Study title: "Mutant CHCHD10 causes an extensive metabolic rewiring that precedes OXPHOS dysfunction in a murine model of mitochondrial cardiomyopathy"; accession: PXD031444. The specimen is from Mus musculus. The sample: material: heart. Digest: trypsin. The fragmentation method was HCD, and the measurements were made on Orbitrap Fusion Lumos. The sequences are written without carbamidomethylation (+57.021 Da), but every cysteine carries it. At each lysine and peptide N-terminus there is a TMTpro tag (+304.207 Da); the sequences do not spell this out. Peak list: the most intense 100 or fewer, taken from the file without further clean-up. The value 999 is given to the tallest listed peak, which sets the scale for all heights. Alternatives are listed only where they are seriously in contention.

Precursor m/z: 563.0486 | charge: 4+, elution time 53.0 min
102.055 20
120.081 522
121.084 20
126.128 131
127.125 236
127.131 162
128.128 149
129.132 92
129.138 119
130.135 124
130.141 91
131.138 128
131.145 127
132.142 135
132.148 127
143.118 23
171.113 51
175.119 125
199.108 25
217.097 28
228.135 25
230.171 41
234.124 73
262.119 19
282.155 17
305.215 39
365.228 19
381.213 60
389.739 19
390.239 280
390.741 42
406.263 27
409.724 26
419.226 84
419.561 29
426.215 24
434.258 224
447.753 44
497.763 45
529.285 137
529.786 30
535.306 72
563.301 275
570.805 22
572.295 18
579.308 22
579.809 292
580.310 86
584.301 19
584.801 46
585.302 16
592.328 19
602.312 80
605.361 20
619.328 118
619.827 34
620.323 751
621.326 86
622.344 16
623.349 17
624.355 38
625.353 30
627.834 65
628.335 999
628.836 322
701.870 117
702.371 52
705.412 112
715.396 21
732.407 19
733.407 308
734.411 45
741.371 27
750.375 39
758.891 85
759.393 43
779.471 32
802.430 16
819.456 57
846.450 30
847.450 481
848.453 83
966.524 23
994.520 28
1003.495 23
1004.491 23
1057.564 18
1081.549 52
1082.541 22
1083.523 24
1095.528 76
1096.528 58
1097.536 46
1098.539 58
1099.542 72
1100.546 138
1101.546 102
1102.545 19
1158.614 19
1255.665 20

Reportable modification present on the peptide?
None.

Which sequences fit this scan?
EEGLNFPTYDGKDR - confident

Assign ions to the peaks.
{"628.335": "y8²⁺", "620.323": "b3", "120.081": "immonium F", "847.450": "b5", "628.836": "y8²⁺ 13C", "733.407": "b4", "579.809": "y7²⁺", "390.239": "y4²⁺", "127.125": "reporter ion", "434.258": "b1", "127.131": "reporter ion", "128.128": "reporter ion", "529.285": "y6²⁺", "132.142": "reporter ion", "126.128": "reporter ion", "131.138": "reporter ion", "131.145": "reporter ion", "132.148": "reporter ion", "175.119": "y1", "130.135": "reporter ion", "129.138": "reporter ion", "619.328": "y8-H2O²⁺", "701.870": "y9²⁺", "705.412": "a4", "129.132": "reporter ion", "130.141": "reporter ion", "621.326": "b3 13C", "580.310": "y7²⁺ 13C", "758.891": "y10²⁺", "419.226": "y8³⁺", "848.453": "b5 13C", "602.312": "b3-H2O", "234.124": "internal-NF-CO", "535.306": "a2", "819.456": "a5", "702.371": "y9²⁺ 13C", "171.113": "internal-GL", "734.411": "b4 13C", "447.753": "y5²⁺", "759.393": "y10²⁺ 13C", "390.741": "y4²⁺ 13C", "750.375": "y10-NH3²⁺", "305.215": "intact tag", "619.827": "y8-H2O²⁺ 13C", "779.471": "y4", "529.786": "y6²⁺ 13C", "419.561": "y8³⁺ 13C", "994.520": "b6", "406.263": "a1", "199.108": "internal-PT", "228.135": "internal-LN", "966.524": "a6", "143.118": "internal-GL-CO", "570.805": "y7-H2O²⁺", "715.396": "b4-H2O", "121.084": "immonium F 13C", "605.361": "internal-DGK", "102.055": "immonium E", "1255.665": "y8", "1158.614": "y7", "592.328": "a3", "262.119": "internal-NF", "1057.564": "y6"}

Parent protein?
Calsequestrin-2 (Casq2, O09161), residues 20 to 33.

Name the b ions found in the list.
b1, b3, b4, b5 and b6.